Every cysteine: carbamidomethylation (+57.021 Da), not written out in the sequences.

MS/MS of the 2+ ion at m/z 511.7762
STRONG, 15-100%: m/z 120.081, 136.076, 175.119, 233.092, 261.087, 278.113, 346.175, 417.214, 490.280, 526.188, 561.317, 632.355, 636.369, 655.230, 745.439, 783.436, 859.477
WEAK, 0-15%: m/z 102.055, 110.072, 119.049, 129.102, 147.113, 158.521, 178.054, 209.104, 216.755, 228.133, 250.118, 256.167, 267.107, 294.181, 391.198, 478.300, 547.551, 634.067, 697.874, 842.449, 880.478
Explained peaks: y1 at 175.119, y4 at 490.280, y5 at 561.317, y6 at 632.355, y7 at 745.439, y8 at 859.477, b2 at 278.113, b3 at 391.198, y8-NH3 at 842.449, b2-NH3 at 261.087, a2 at 250.118, internal NL at 228.133, internal LAA at 256.167, Y immonium at 136.076
Match: YNLAAMIAR
Estimated probability: 99%
Not ruled out: -
Cleavages seen: 6 of 8 | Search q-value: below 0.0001 | Source protein: UTP--glucose-1-phosphate uridylyltransferase (galF, P0AAB7) | Residues: 145-153 | Species: Escherichia coli | Residues whose order the peaks leave open: M6-A8

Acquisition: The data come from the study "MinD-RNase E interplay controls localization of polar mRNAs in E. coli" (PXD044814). Biological source: Escherichia coli. Minicells purified and lysed; anti-GFP pull-down of MS2-GFP-bound mRNA-protein complexes; on-bead trypsin digestion, C18 stage tips; nano-UPLC (Easy-nLC1000) 240-min gradient on Q Exactive Plus, HCD; MaxQuant/Perseus analysis. Experimental condition: strain: chi1488 (minicell-producing); material: minicells (cell poles); extract: anti-GFP pull-down of MS2-GFP-bound RNA, on-bead tryptic digest. The digestion used trypsin. Note that the instrument was Q Exactive Plus. Peaks come from MaxQuant's processed lists, in which most multiply charged fragments are given as 1+.